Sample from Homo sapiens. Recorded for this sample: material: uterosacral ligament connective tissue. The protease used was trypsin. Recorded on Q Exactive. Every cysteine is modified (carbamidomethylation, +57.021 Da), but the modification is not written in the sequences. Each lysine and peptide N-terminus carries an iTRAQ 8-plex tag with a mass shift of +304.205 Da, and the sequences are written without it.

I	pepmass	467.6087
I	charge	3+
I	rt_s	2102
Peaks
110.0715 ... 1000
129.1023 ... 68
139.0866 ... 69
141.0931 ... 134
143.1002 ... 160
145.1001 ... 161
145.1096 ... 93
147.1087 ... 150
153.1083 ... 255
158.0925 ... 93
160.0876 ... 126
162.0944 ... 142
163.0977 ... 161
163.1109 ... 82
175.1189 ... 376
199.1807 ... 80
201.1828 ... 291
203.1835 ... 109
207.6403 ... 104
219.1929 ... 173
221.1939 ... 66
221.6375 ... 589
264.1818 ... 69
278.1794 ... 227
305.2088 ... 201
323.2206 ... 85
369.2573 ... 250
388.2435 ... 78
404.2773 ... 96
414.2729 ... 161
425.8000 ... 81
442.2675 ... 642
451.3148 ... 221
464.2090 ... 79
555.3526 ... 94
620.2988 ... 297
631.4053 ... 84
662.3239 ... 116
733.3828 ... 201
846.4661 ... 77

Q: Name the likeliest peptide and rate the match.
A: {"HLLIGVSSDR": 0.99}

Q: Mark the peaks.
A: {"imm H": 110.07, "y1-NH3+": 158.09, "y1+": 175.12, "b1++": 221.64, "b2++": 278.18, "a1+": 414.27, "b1+": 442.27, "y4+": 464.21, "b2+": 555.35, "y6+": 620.30, "y7+": 733.38, "y8+": 846.47}